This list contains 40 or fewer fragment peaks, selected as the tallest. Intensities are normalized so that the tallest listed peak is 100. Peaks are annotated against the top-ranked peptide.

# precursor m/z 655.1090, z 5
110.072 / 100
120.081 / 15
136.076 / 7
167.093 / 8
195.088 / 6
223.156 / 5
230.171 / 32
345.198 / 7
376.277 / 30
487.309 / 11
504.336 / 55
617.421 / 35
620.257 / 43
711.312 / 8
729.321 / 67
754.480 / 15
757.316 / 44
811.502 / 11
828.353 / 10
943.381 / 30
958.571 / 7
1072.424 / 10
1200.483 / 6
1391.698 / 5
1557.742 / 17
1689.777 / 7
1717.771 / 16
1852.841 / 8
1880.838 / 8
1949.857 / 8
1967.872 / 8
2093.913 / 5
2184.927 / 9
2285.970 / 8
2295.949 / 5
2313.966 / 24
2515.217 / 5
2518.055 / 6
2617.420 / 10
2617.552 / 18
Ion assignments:
mz,ion
110.072,imm(H)
120.081,imm(F)
136.076,imm(Y)
167.093,internal GH-CO
195.088,internal GH
230.171,intact tag
345.198,b1
376.277,y1
487.309,y2-NH3
504.336,y2
617.421,y3
620.257,b3
729.321,a4
754.480,y4
757.316,b4
811.502,y5
828.353,b5
943.381,b6
958.571,y6
1072.424,b7
1200.483,b8
1391.698,y10
1557.742,b9
1689.777,a10
1717.771,b10
1852.841,a11
1880.838,b11
1949.857,b12-H2O
1967.872,b12
2184.927,b14
2285.970,a15
2295.949,b15-H2O
2313.966,b15
2515.217,y17
2518.055,b17
Peptide call: (+229.16)-DC(+57.02)DHADEQK(+229.16)C(+57.02)YSC(+57.02)GEFGHIQK(+229.16) (0.99)
Mods: a TMT 6/10/11-plex tag on the N-terminus, carbamidomethylation on C2, a TMT 6/10/11-plex tag on K9, carbamidomethylation on C10, carbamidomethylation on C13 and a TMT 6/10/11-plex tag on K21; Mass error: -0.5 ppm; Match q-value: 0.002; Species: Homo sapiens; Stretches of unproven order: C2-D3, C13-G14

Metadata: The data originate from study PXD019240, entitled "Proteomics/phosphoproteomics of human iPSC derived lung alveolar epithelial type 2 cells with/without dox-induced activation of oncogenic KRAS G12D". The sample originates from Homo sapiens. The sample: strain: iPSC line with NKX2-1 GFP and SFTPC tdTomato reporters; material: iPSC-derived alveolar epithelial type 2 cells; genotype: doxycycline-inducible KRAS G12D in AAVS1; extract: whole proteome; tmt mix: doxycycline vs vehicle. The sample was digested using trypsin. Run on Q Exactive HF-X. Peaks come from MaxQuant's processed lists, in which most multiply charged fragments are given as 1+.